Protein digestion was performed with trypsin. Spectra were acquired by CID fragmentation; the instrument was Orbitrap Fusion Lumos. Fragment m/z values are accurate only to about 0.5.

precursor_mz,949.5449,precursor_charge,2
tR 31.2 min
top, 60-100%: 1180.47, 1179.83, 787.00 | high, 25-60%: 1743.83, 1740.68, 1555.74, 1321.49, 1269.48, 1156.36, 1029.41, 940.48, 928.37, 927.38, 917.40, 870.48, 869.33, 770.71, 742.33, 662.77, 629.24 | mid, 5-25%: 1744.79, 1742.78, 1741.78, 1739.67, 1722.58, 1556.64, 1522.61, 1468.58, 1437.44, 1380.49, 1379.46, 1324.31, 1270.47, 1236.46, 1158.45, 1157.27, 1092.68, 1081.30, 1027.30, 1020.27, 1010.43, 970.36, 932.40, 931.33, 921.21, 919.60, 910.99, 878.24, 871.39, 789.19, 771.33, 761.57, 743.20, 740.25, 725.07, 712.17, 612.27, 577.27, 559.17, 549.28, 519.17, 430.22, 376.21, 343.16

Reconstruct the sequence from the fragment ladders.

A neutral mass of 1897.075 Da follows from the precursor at m/z 949.5449 with charge 2+.

y ions in order from the C-terminus, measured from water plus a proton (19.018):
y1 376.21: +357.19 = K(+229.16)
y3 629.24: +253.03 = possibly P + R
y4 742.33: +113.09 = L/I
y5 871.39: +129.06 = E
y6 928.37: +56.98 = G
y7 1029.41: +101.04 = T
y8 1158.45: +129.04 = E
y9 1321.49: +163.04 = Y
y10 1468.58: +147.09 = F
y11 1555.74: +87.16 = S
The gap from the last y ion to the whole peptide (MH+) is 342.34, which corresponds to L/I with the terminal +229.16

Starting from a proton (1.007), the b series reads from the N-terminus:
b1 343.16: +342.15 = L/I with the terminal +229.16
b2 430.22: +87.06 = S
b3 577.27: +147.05 = F
b4 740.25: +162.98 = Y
b5 869.33: +129.08 = E
b6 970.36: +101.03 = T
b7 1027.30: +56.94 = G
b8 1156.36: +129.06 = E
b9 1269.48: +113.12 = L/I
b11 1522.61: +253.13 = possibly P + R
Between the last b ion and the whole peptide (MH+ - H2O): 357.46 = K(+229.16)

That gives [+229.1629]-LSFYETGEL{253.13}K[+229.1629]; these steps do not settle the rest. Read L as L or I.

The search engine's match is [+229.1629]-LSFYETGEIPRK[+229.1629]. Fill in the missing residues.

253.13 Da is PR, whose residues add up to 253.154.
Whole peptide: calculated 1897.071 Da, measured 1897.075.

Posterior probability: 99%
Explained peaks: 376.21 [y1]; 629.24 [y3]; 742.33 [y4]; 871.39 [y5]; 928.37 [y6]; 1029.41 [y7]; 1158.45 [y8]; 1321.49 [y9]; 1468.58 [y10]; 1555.74 [y11]; 343.16 [b1]; 430.22 [b2]; 577.27 [b3]; 740.25 [b4]; 869.33 [b5]; 970.36 [b6]; 1027.30 [b7]; 1156.36 [b8]; 1269.48 [b9]; 1522.61 [b11]; 612.27 [y3-NH3]; 559.17 [b3-H2O]; 549.28 [a3]; 712.17 [a4]; 940.48 [prec-H2O++]; 743.20 [y4 iso1]; 870.48 [b5 iso1]; 1157.27 [b8 iso1]; 1270.47 [b9 iso1]; 1556.64 [y11 iso1]